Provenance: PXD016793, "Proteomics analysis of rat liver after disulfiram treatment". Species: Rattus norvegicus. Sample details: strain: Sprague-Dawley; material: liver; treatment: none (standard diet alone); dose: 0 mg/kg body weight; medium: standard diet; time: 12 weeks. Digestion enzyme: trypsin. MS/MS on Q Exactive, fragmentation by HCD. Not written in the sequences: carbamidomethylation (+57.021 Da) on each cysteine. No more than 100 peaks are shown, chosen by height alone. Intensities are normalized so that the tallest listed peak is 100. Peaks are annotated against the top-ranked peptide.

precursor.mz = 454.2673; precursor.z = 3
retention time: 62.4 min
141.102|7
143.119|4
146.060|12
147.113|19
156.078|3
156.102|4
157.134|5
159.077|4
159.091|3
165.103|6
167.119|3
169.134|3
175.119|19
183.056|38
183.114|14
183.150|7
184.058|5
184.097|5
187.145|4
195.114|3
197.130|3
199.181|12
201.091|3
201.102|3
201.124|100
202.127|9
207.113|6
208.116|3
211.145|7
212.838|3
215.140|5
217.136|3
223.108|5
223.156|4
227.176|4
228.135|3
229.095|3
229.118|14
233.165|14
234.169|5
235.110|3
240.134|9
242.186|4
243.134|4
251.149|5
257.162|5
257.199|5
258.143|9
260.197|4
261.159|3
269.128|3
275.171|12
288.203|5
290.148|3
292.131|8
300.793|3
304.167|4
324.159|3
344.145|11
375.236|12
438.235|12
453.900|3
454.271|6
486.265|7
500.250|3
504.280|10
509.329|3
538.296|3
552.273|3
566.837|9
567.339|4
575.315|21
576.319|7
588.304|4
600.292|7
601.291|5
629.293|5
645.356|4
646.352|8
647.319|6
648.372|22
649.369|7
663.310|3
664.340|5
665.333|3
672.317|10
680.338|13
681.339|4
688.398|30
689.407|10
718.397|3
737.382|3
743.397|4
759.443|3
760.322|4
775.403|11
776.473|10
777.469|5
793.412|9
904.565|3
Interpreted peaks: 147.113 is y1, 275.171 is y2, 438.235 is y3, 648.372 is y5, 776.473 is y6, 904.565 is y7, 509.329 is y8 2+, 566.837 is y9 2+, 229.118 is b2, 344.145 is b3, 257.162 is y2-H2O, 258.143 is y2-NH3, 759.443 is y6-NH3, 201.124 is a2, 202.127 is a2 iso1, 567.339 is y9 2+ iso1, 649.369 is y5 iso1
Likeliest peptide: DLDLKKPIYQK (99%)
Modifications: none
Precursor error: +2.8 ppm
Intensity explained: 32%
From protein: S-adenosylmethionine synthase isoform type-1 (Mat1a, P13444)
Taxon: Rattus norvegicus
Stretches of unproven order: D1-L2, P7-I8